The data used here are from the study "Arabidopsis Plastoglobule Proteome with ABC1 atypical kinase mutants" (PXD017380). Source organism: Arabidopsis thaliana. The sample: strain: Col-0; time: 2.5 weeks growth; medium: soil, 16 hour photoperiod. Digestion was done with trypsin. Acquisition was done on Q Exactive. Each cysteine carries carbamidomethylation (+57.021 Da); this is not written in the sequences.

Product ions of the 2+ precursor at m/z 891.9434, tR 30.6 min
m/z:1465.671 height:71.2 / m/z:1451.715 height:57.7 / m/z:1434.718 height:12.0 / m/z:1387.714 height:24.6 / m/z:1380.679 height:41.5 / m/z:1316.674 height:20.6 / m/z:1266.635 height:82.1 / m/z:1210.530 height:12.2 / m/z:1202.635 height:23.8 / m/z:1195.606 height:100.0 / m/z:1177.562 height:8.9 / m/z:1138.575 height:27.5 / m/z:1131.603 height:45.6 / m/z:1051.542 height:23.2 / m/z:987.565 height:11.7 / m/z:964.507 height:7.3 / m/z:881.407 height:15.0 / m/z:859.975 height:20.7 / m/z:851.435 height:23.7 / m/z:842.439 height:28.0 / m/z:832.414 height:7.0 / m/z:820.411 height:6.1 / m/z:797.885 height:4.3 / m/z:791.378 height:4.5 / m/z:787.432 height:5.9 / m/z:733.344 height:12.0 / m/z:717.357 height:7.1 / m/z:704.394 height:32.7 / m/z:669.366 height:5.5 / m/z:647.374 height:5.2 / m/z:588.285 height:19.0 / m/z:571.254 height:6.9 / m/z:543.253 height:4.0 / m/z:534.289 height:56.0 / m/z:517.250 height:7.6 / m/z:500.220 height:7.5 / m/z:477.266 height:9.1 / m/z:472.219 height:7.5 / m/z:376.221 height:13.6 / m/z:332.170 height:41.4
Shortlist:
  AIM[Oxidation]ANAGSSLM[Oxidation]GIGTATGK | 99%
Bond coverage: 13 of 18
Stretches of unproven order: A1-M3, A16-K19
Identified fragments: 332.17 b3; 376.22 y4; 477.27 y5; 500.22 b5-NH3; 517.25 b5; 534.29 y6; 571.25 b6-NH3; 588.29 b6; 647.37 y7; 704.39 y8; 717.36 y16-H2O++; 787.43 y9-CH4SO; 791.38 y17-NH3++; 851.44 y9; 964.51 y10; 1051.54 y11; 1131.60 y13-CH4SO; 1138.58 y12; 1195.61 y13; 1202.64 y14-CH4SO; 1266.64 y14; 1316.67 y15-CH4SO; 1380.68 y15; 1387.71 y16-CH4SO; 1434.72 y16-NH3; 1451.72 y16